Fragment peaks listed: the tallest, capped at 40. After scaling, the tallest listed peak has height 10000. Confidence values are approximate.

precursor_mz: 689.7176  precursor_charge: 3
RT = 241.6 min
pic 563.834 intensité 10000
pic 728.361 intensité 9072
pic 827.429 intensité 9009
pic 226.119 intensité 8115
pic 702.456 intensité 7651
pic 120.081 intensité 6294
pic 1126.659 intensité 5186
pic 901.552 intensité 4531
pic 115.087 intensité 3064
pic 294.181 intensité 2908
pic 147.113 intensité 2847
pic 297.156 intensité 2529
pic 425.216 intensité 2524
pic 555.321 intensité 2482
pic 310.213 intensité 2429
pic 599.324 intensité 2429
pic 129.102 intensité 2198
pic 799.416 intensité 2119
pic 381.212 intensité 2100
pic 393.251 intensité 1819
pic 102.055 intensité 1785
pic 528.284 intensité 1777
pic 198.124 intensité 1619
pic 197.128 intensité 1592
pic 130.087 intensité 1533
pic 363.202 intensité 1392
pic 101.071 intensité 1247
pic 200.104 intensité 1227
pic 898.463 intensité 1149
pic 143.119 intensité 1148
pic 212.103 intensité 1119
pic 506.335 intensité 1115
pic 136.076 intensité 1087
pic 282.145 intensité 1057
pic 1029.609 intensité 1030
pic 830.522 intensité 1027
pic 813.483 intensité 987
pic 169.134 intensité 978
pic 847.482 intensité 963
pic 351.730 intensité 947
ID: (carb)-APPSVFAEVPQAQPVLVFK - secure, 99%
Theoretical neutral mass: 2066.1201 Da
Error: +5.3 ppm
From protein: Aspartate aminotransferase, cytoplasmic (GOT1, P17174)
Location: 2-20
Measured neutral mass: 2066.131 Da
Peak assignments:
ion	m/z
immonium Q	101.071
immonium E	102.055
immonium F	120.081
y1-18	129.102
y1-17	130.087
y1	147.113
y3^2+	197.128
int PQ-28	198.124
int QA	200.104
b2	212.103
int PQ	226.119
int PPS	282.145
y2	294.181
int PQA	297.156
int PVL	310.213
y6^2+	351.730
int PPSV	381.212
y3	393.251
int PQAQ	425.216
y4	506.335
int PPSVF	528.284
y10-17^2+	555.321
y10^2+	563.834
y6	702.456
y7-17	813.483
y8	901.552
y9	1029.609
y10	1126.659

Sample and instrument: The sample was prepared from Homo sapiens. Experimental condition: material: cell line; strain: TOV112DR. The digestion used trypsin. Spectra were acquired by HCD fragmentation.